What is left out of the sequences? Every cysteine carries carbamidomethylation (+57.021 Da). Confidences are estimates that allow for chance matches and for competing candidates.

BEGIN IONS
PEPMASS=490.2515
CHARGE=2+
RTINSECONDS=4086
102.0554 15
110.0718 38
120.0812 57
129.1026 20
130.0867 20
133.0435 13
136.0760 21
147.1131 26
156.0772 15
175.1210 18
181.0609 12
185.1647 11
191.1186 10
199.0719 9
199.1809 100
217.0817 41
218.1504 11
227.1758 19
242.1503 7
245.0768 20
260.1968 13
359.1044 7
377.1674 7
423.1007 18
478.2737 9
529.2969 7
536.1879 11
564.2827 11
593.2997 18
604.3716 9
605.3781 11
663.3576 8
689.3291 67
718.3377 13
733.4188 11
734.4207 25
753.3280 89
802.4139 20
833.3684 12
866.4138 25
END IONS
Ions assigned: 147.11: y(1) +K, 218.15: y(2) +A, 478.27: y(4) +M(+15.99)I, 593.30: y(5) +D, 753.33: y(6) +C, 377.17: y(6) 2+, 866.41: y(7) +L, 227.18: b(2) +LL, 129.10: y(1)-H2O, 130.09: y(1)-NH3, 529.30: y(5)-CH4SO, 689.33: y(6)-CH4SO, 802.41: y(7)-CH4SO, 199.18: a(2), 423.10: CDM(+15.99) internal, 536.19: LCDM(+15.99) internal, 133.04: C(cam) immonium
Proposed sequence: LLCDM(+15.99)IAK
Conf.: 0.99
Elemental formula: C41H74N10O13S2
Explained intensity: 55%
Backbone bonds with an ion: 6 of 7
Precursor neutral mass: 978.488 Da
Order taken from the database: M5-I6

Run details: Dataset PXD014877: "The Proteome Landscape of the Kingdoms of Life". Experimental condition: organism: Gallus gallus; fraction: high-pH fraction 7. The peptides result from digestion with trypsin. For these measurements the instrument was Q Exactive and fragmentation was done by HCD.